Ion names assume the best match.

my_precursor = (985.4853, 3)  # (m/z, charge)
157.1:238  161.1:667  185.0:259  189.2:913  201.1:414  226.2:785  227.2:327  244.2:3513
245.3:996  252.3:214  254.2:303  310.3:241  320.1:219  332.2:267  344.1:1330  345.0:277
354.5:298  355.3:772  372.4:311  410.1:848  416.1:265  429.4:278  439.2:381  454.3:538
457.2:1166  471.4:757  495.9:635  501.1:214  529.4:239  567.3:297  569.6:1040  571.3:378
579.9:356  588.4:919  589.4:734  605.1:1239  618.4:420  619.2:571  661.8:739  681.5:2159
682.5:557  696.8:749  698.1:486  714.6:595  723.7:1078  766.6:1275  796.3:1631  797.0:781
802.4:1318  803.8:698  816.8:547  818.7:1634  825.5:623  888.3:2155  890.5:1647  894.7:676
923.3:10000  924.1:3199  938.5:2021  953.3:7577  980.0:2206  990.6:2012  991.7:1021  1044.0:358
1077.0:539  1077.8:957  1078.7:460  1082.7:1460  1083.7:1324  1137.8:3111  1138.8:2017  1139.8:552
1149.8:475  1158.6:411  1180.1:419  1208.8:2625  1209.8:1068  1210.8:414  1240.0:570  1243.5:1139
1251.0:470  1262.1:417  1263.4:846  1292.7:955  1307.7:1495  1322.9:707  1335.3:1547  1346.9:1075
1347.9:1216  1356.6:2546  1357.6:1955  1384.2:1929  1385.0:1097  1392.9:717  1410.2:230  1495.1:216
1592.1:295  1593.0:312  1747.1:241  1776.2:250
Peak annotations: 244.2 [y2], 372.4 [y3], 471.4 [y4], 681.5 [y6], 818.7 [y7], 410.1 [y7^2], 990.6 [y9], 495.9 [y9^2], 569.6 [y10^2], 1208.8 [y11], 605.1 [y11^2], 1392.9 [y13], 888.3 [y17^2], 1077.0 [y20^2], 1335.3 [y25^2], 189.2 [b2], 802.4 [b8], 1356.6 [b26^2], 529.4 [b6-H2O], 1082.7 [b11-H3PO4], 1243.5 [b25-H3PO4^2], 618.4 [a7], 796.3 [y15^2 or b24-H3PO4^3], 890.5 [y25^3 or y26-H3PO4^3], 1137.8 [b22^2 or y10], 991.7 [y9 isotope], 1209.8 [y11 isotope]
Top hit: STPSSSVRPNS[+79.9663]PSPTALAFGDHPIVQPK
Certainty: highly likely
Alternatives: STPSSSVRPNSPS[+79.9663]PTALAFGDHPIVQPK (less likely)
Chemical formula: C126H201N36O44P
Precursor error: +0.2 ppm
Intensity explained: 36%
Bond coverage: 13 of 27
Taxon: Homo sapiens
Termini: one end was not made by the enzyme

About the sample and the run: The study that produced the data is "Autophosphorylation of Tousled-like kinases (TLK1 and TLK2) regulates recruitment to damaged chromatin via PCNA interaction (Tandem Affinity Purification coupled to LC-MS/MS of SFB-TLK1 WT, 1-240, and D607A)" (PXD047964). Material from Homo sapiens was analysed. Experimental condition: strain: HEK293T; material: cells; treatment: tandem affinity purification with SFB-TLK1 bait; extract: streptavidin and S-protein affinity purified complexes. Proteins were subjected to digestion with trypsin. Instrument for these spectra: Orbitrap Fusion Lumos. Fragment masses are of low resolution, good to about 0.5 m/z.